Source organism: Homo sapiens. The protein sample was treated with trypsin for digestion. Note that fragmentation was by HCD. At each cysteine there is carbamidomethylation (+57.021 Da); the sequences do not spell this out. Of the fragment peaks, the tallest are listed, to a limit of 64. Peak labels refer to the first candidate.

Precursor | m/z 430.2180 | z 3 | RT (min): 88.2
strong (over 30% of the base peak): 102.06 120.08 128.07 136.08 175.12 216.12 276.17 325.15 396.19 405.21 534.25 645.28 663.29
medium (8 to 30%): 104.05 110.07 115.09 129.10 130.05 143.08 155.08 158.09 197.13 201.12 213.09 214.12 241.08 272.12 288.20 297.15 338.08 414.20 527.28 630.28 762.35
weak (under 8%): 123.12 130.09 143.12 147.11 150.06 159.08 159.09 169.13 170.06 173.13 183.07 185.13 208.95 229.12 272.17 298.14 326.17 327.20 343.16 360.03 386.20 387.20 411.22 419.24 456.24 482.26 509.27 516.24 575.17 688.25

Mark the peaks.
102.06 a1, 115.09 AA-CO internal, 143.08 AA internal, 158.09 y1-NH3, 175.12 y1, 183.07 b2-H2O, 185.13 AL internal, 201.12 VE-CO internal, 214.12 AAA internal, 229.12 VE internal, 272.12 b3, 276.17 y2, 325.15 b4-H2O, 327.20 AAAL internal, 343.16 b4, 386.20 a5, 387.20 y3-H2O, 396.19 b5-H2O, 405.21 y3, 414.20 b5, 509.27 y9²⁺, 516.24 y4-H2O, 527.28 b6, 534.25 y4, 645.28 y5-H2O, 663.29 y5, 762.35 y6

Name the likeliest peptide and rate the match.
EAAAALVEEETR
Posterior probability: 0.99
Runners-up: none